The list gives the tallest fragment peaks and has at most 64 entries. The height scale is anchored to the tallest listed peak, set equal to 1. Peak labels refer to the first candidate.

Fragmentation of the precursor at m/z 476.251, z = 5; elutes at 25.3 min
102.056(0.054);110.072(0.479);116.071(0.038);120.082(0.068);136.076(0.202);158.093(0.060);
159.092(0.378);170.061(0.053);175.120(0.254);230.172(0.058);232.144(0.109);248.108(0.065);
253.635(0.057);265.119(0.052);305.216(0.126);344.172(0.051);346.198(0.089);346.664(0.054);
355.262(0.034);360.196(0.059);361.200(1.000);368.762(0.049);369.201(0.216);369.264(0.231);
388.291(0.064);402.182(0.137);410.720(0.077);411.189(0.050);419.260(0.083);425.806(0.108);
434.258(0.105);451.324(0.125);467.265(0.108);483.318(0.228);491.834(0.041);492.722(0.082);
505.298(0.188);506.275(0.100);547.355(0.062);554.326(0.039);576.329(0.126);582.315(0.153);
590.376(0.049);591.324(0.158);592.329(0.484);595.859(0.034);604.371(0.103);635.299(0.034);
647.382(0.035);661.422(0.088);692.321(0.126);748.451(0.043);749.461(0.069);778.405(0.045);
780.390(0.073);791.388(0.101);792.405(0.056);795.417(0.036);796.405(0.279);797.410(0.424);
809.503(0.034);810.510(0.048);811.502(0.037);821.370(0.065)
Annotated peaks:
110.07	H immonium
159.09	W immonium
175.12	y1
369.26	b1(2+)
483.32	b3(2+)
369.20	y3
136.08	Y immonium
402.18	y7-18(2+)
305.22	cleaved tag
692.32	y6
232.14	y2
425.81	b2(2+)
604.37	b5(2+)
492.72	y8(2+)
821.37	y7
547.36	b4(2+)
158.09	y1-17
253.64	y4(2+)
346.66	y6(2+)
102.06	E immonium
411.19	y7(2+)
635.30	y5
595.86	b5-17(2+)
Possible sequences:
- [+304.2071]-K[+304.2071]IDQNWYEGEHHGR (90%)
PTMs: a TMTpro tag on the N-terminus and a TMTpro tag on K1
Chemical formula: C93[13C]14H159N27[15N]4O30
Explained intensity: 40%
Bond coverage: 13 of 13
Species: Mus musculus
Order not fixed by the main ion series: none

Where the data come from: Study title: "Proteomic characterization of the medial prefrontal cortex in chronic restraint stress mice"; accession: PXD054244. Sample from Mus musculus. Protein digestion was performed with trypsin. Instrument for these spectra: Orbitrap Fusion Lumos.